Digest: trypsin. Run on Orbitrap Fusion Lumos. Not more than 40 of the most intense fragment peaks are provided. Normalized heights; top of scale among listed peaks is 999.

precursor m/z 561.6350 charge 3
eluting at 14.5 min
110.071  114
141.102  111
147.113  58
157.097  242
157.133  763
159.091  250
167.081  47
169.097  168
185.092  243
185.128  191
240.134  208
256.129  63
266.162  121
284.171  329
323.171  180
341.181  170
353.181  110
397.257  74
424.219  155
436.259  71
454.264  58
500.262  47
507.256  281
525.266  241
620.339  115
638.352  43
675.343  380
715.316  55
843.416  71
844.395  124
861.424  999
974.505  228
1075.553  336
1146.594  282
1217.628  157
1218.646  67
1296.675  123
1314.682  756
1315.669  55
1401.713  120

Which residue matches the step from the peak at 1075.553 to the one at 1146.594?
Between the peaks lies a gap of 71.041, matching alanine (A), for which the residue mass is 71.037.

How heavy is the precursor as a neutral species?
1681.883 Da [(m/z − 1.00728) × 3].

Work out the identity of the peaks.
m/z 147.11: y1 +K
m/z 284.17: y2 +H
m/z 397.26: y3 +I
m/z 675.34: y5 +DY
m/z 861.42: y6 +W
m/z 974.51: y7 +I
m/z 1075.55: y8 +T
m/z 1146.59: y9 +A
m/z 1217.63: y10 +A
m/z 1314.68: y11 +P
m/z 1401.71: y12 +S
m/z 500.26: y13^3 +P
m/z 185.13: b2 +AL
m/z 266.16: y2-H2O
m/z 843.42: y6-H2O
m/z 844.40: y6-NH3
m/z 1296.68: y11-H2O
m/z 157.13: a2
m/z 141.10: internal-PA-CO
m/z 157.10: internal-PS-CO
m/z 167.08: internal-PS-H2O
m/z 169.10: internal-PA
m/z 185.09: internal-PS
m/z 240.13: internal-PAA
m/z 256.13: internal-SPA
m/z 341.18: internal-PAAT
m/z 353.18: internal-PSPA
m/z 424.22: internal-PSPAA
m/z 454.26: internal-PAATI
m/z 525.27: internal-PSPAAT
m/z 110.07: immonium H
m/z 159.09: immonium W

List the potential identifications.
{"ALPSPAATIWDYIHK": "99%"}